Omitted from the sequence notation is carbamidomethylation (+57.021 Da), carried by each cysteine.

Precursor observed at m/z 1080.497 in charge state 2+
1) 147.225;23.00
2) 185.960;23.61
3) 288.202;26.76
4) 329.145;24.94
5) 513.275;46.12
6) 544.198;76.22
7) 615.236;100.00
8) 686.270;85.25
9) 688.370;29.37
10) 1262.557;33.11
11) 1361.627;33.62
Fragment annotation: y2 +LR at 288.202, y6 at 688.370, y11 at 1262.557, y12 +V at 1361.627, b4 at 544.198, b5 +A at 615.236, b6 +A at 686.270, int(QEA) at 329.145
Likeliest peptide: (carb)-DQQEAALVDMVNDGVEDLR
P(correct): 40%
Measured neutral mass: 2158.979 Da

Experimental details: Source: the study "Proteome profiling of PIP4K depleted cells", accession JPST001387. This one is from Homo sapiens. Sample details: strain: U2OS; material: cells. Proteins were proteolysed with trypsin. Acquired on Q Exactive.